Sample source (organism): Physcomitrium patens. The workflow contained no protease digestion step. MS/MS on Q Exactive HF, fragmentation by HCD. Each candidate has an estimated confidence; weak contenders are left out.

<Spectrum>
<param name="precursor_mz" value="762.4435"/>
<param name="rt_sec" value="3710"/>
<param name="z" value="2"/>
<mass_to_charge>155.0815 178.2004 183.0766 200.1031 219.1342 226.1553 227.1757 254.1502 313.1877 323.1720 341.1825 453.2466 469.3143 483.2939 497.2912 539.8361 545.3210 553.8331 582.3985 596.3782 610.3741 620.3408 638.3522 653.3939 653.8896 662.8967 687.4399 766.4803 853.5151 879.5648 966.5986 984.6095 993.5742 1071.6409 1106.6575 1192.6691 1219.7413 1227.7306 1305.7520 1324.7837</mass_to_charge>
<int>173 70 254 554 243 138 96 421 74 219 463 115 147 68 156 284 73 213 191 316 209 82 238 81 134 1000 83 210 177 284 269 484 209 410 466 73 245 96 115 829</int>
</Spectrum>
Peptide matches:
1) AQPGVSPSLKNLLLS [secure]
Mods: none
Cleavages seen: 7 of 14
Observed mass: 1522.872 Da
Peak identities:
| m/z | ion |
|---|---|
| 219.13 | y2 |
| 687.44 | y6 |
| 984.61 | y9 |
| 1071.64 | y10 |
| 1227.73 | y12 |
| 1324.78 | y13 |
| 662.90 | y13²⁺ |
| 200.10 | b2 |
| 453.25 | b5 |
| 1192.67 | b12 |
| 1305.75 | b13 |
| 966.60 | y9-H2O |
| 653.89 | y13-H2O²⁺ |
| 183.08 | b2-NH3 |
| 155.08 | int(PG) |
| 227.18 | int(LL) |
| 254.15 | int(PGV) |
| 341.18 | int(PGVS) |
| 469.31 | int(LKNL) |
| 653.39 | int(PSLKNL) |